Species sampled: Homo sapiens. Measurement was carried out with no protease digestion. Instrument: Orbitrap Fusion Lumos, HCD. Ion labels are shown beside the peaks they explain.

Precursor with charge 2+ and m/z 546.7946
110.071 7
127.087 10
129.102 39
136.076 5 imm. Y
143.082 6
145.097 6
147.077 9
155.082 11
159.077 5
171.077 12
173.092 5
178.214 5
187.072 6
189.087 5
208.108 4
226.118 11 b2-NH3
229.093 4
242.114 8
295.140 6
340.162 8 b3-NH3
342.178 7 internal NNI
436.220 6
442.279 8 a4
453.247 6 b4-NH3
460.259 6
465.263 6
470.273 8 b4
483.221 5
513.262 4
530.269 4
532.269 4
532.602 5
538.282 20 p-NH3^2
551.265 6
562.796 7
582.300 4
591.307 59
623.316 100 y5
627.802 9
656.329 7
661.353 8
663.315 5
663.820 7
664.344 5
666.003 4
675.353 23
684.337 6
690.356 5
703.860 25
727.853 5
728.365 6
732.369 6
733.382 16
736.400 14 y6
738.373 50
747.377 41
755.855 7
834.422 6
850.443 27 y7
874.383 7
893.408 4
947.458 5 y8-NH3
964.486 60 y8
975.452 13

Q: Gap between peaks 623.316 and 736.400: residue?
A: The gap amounts to 113.084; the matching residue is leucine or isoleucine (L/I) at residue mass 113.084.

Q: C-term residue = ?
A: Y, tyrosine.

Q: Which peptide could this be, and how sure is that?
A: KNNIPTRSY 99%

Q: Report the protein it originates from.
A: Membrane-spanning 4-domains subfamily A member 6A (MS4A6A, Q9H2W1), residues 153 to 161.